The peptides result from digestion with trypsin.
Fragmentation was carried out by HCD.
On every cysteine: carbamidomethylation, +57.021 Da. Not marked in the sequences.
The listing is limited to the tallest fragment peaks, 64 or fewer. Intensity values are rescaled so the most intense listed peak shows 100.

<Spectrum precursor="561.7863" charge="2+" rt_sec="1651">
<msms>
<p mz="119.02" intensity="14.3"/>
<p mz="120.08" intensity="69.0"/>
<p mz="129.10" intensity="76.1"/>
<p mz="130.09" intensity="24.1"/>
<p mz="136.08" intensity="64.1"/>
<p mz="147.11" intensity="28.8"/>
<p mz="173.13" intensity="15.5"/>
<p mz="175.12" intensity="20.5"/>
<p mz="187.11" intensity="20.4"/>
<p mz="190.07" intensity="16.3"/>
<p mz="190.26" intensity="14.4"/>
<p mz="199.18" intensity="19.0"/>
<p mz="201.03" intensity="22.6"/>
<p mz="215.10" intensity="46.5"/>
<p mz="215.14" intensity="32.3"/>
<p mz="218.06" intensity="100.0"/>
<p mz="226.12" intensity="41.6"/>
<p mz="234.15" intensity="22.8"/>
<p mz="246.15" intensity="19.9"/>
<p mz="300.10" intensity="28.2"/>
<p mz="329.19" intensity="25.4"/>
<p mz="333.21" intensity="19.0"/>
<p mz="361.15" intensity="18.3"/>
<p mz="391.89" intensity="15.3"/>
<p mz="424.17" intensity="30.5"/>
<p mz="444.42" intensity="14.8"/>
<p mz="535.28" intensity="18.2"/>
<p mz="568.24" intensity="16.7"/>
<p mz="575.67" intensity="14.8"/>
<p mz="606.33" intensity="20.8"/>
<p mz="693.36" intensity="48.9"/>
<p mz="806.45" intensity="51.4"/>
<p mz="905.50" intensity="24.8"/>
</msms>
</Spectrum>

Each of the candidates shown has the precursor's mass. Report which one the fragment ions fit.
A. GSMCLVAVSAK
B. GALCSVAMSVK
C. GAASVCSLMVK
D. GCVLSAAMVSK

D
The b and y ions that match come to 1 for A, 3 for B, 1 for C and 7 for D.

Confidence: 99%
Fragment annotation:
  218.06 b2
  129.10 y1-H2O
  806.45 y8
  693.36 y7
  147.11 y1
  130.09 y1-NH3
  234.15 y2
  606.33 y6
  333.21 y3
  361.15 internal SAAM
  190.07 a2